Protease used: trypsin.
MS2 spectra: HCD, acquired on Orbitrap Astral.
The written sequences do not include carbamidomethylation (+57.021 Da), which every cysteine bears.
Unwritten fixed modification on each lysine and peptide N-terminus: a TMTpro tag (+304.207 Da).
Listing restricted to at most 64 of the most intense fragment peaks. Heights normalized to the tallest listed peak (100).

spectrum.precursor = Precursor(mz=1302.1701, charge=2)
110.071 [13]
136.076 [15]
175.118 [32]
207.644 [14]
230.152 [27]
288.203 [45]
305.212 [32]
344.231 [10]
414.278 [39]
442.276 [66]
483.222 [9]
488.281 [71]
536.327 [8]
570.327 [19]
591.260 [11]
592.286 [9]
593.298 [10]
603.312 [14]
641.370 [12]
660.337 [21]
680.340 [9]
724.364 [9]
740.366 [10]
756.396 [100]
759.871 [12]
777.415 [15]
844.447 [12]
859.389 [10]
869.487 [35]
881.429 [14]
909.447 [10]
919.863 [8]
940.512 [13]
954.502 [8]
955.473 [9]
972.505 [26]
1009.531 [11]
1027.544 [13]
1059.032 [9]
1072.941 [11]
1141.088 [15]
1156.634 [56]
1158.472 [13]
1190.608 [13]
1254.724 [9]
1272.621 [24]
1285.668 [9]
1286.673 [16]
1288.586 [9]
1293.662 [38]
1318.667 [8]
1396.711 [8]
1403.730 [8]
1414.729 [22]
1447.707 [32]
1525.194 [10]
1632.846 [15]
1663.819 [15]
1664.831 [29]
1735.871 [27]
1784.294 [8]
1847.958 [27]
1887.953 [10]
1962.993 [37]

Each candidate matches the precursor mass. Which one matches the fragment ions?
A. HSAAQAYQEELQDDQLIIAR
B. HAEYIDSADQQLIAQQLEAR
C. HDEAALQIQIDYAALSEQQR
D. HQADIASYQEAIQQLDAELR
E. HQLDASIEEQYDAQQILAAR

Answer: D

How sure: 99%
Peak annotations: 110.071 -> imm(H), 136.076 -> imm(Y), 175.118 -> y1, 288.203 -> y2, 305.212 -> cleaved tag, 414.278 -> a1, 442.276 -> b1, 488.281 -> y4, 570.327 -> b2, 603.312 -> y5, 641.370 -> b3, 724.364 -> b10 2+, 756.396 -> b4, 759.871 -> b11 2+, 844.447 -> y7, 869.487 -> b5, 940.512 -> b6, 954.502 -> y8-H2O, 955.473 -> y8-NH3, 972.505 -> y8, 1009.531 -> b7-H2O, 1027.544 -> b7, 1156.634 -> y10, 1190.608 -> b8, 1285.668 -> y11, 1293.662 -> parent-NH3 2+, 1318.667 -> b9, 1396.711 -> y12-NH3, 1447.707 -> b10, 1663.819 -> y14, 1664.831 -> y14 iso1, 1847.958 -> y16, 1887.953 -> b14, 1962.993 -> y17